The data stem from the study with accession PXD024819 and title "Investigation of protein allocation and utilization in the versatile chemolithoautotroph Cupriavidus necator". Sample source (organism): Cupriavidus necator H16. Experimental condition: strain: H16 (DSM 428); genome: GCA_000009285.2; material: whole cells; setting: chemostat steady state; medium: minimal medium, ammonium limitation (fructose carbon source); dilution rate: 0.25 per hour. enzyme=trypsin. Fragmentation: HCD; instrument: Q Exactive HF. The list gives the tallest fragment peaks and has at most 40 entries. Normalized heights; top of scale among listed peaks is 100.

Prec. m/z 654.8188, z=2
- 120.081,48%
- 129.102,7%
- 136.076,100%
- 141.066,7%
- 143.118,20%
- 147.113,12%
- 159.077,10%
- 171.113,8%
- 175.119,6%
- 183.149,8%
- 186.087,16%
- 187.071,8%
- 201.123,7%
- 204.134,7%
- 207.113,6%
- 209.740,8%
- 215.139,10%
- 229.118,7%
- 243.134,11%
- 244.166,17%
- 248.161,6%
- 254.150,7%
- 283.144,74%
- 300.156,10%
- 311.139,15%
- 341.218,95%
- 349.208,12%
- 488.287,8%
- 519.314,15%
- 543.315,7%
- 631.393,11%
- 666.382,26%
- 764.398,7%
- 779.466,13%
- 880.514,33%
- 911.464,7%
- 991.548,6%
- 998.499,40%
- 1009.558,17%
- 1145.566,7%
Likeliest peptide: YFSFEFFPPK
Certainty: 99%
Alternatives: none
Mods: none
Elemental formula: C69H85N11O15
Calculated mass: 1307.6227 Da
Precursor error: +0.3 ppm
Explained intensity: 59%
Cleavages seen: 8 of 9
Source protein: Methylenetetrahydrofolate reductase (metF, Q0KF23)
Protein positions: 5-14
Observed mass: 1307.623 Da
Fragment matches: 120.081 -> immonium F; 129.102 -> y1-H2O; 136.076 -> immonium Y; 147.113 -> y1; 244.166 -> y2; 283.144 -> a2; 311.139 -> b2; 341.218 -> y3; 488.287 -> y4; 764.398 -> y6; 911.464 -> y7; 998.499 -> y8; 1145.566 -> y9